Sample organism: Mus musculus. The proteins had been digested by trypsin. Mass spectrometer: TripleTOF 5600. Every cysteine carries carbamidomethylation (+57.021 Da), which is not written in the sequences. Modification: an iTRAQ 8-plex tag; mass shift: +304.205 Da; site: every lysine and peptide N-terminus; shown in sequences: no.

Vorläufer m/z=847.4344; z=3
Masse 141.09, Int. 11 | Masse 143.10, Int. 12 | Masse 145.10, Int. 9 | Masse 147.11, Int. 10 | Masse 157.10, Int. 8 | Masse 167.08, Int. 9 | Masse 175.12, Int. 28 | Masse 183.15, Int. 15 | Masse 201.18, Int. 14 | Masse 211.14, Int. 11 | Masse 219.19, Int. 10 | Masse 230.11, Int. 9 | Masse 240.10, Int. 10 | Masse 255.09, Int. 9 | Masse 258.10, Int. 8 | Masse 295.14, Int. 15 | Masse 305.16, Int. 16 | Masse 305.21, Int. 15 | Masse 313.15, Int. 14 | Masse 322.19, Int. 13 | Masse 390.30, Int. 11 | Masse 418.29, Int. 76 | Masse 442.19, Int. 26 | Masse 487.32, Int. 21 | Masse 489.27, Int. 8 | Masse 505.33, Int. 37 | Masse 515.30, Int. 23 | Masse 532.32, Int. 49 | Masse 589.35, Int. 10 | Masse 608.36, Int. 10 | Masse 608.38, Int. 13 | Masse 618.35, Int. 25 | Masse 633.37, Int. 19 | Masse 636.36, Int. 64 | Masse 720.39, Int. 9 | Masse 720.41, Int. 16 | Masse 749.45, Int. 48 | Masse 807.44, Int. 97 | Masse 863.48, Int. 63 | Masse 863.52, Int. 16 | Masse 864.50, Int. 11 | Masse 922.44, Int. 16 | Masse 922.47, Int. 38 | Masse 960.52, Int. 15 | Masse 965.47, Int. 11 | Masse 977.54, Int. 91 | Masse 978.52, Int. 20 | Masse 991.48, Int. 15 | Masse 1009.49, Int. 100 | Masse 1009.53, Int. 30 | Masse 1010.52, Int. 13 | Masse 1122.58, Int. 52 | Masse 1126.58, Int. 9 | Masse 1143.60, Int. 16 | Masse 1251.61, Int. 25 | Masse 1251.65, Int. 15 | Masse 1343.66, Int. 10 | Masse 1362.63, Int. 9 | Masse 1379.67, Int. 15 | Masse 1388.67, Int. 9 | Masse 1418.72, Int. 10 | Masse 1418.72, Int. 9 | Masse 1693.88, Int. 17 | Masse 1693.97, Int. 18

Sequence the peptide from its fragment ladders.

Neutral mass 2539.281 Da (precursor m/z 847.4344, 3+).

From the C-terminus, the y series, with water plus one proton (19.018) as its origin:
y1 175.12: +156.10 = R
y2 322.19: +147.07 = F
y4 532.32: +210.13 = tentatively L/I + P, order unknown
y5 633.37: +101.05 = T
y6 720.41: +87.04 = S
y7 807.44: +87.03 = S
y8 922.47: +115.03 = D
y9 1009.49: +87.02 = S
y10 1122.58: +113.09 = L/I
y11 1251.61: +129.03 = E
y12 1379.67: +128.06 = Q
Difference between MH+ and the last y ion: 1160.62 = residues not identified by this step

b series, read from the N-terminus, beginning at a proton (1.007):
b1 418.29: +417.28 = L/I with the terminal +304.21
b2 505.33: +87.04 = S
b3 636.36: +131.03 = M
b4 749.45: +113.09 = L/I
b5 863.48: +114.03 = N
b6 977.54: +114.06 = N
b ion 1418.72: +441.18 = residues not identified by this step

Across the two ladders, b 977.54 to the complement of y 1379.67: 184.09 = tentatively P + S, order unknown

From these steps alone: LSMLNN[gap 184.09]QELSDSST[gap 210.13]FR. Read L as L or I.

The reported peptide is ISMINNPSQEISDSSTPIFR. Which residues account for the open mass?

The gap of 184.09 is PS, calculated 184.085.
The gap of 210.13 is PI, calculated 210.137.
Total: 2539.290 Da calculated, 2539.281 Da from the precursor.

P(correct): 99%
Labelled peaks: y1 (175.12), int(PI-CO) (183.15), int(PI) (211.14), int(PSQ-H2O) (295.14), y2-NH3 (305.16), tag ion (305.21), int(PSQ) (313.15), y2 (322.19), a1 (390.30), b1 (418.29), int(PSQE) (442.19), b2-H2O (487.32), b2 (505.33), y4-NH3 (515.30), y4 (532.32), a3 (608.38), b3-H2O (618.35), y5 (633.37), b3 (636.36), y6 (720.41), b4 (749.45), y7 (807.44), b5 (863.48), y8 (922.47), b6-NH3 (960.52), b6 (977.54), y9-H2O (991.48), y9 (1009.49), y10 (1122.58), b8-H2O (1143.60), y11 (1251.61), y12-NH3 (1362.63), y12 (1379.67), b10 (1418.72)